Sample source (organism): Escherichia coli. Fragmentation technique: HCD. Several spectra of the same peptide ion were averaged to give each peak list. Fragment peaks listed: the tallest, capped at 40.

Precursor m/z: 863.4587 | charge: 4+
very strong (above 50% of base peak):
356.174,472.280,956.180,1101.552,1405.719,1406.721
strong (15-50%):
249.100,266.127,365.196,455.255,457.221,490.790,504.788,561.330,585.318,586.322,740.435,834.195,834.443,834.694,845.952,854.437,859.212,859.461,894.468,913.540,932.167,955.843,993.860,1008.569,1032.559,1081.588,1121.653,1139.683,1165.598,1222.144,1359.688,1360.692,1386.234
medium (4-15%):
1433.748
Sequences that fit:
#1 AHFTKPNIVIKPNANSRPTGDTTGYLANPKEV | probable
Modified residues: none | Formula: C153H244N44O47 | Theoretical neutral mass: 3449.8056 Da | Share of listed intensity explained: 55% | From protein: Anaerobic dimethyl sulfoxide reductase chain B (dmsB, P18776) | Taxon: Escherichia coli | Order not fixed by the main ion series: A1-H2, P6-I8, P12-Y25, P29-V32
What each peak is:
ion	m/z
b3	356.17
b8++	455.26
b4	457.22
y4	472.28
b9++	504.79
b10++	561.33
b5	585.32
y5	586.32
p-NH3++++	859.21
p-NH3++++ 13C	859.46
b25+++	894.47
b26+++	932.17
b27+++	955.84
y27+++	956.18
b28+++	993.86
b9	1008.57
y29+++	1032.56
y30+++	1081.59
y21++	1101.55
b10	1121.65
y22++	1165.60
y23++	1222.14